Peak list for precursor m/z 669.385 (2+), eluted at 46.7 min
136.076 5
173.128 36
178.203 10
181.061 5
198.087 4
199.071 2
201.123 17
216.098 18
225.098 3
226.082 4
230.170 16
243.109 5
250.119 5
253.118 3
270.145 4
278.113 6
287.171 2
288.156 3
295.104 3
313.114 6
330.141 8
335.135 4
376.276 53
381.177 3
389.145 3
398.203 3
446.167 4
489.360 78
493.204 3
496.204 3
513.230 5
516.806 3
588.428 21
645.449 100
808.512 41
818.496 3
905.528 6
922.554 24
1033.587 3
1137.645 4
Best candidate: SLSQNYGVLK(tmt)
Conf.: 99%
Other candidates: nothing close
Modifications: a TMT 6/10/11-plex tag on K10
Formula: C57[13C]4H101N14[15N]O18
Source protein: Peroxiredoxin-2 (Prdx2, Q61171)
Position in protein: 110-119
Order taken from the database: S1-L2
Assignments: 136.08 immonium Y, 173.13 a2, 198.09 internal-SQ-H2O, 201.12 b2, 216.10 internal-SQ, 230.17 intact tag, 243.11 internal-QN, 250.12 internal-NY-CO, 270.15 b3-H2O, 278.11 internal-NY, 288.16 b3, 330.14 internal-SQN, 335.14 internal-NYG, 376.28 y1, 398.20 b4-H2O, 489.36 y2, 493.20 internal-SQNY, 513.23 b5-NH3, 588.43 y3, 645.45 y4, 808.51 y5, 905.53 y6-NH3, 922.55 y6, 1033.59 y7-NH3, 1137.65 y8

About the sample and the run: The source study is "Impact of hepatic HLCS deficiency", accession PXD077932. The sample derives from Mus musculus. Conditions of this sample: run type: fraction series; material: liver; genotype: Hlcs floxed; time: 24 h fasted; tmt mix: eGFP-injected control and iCre-injected Hlcs liver knockout; fraction: 14. Digestion protease: trypsin. These are HCD spectra acquired on Orbitrap Fusion Lumos.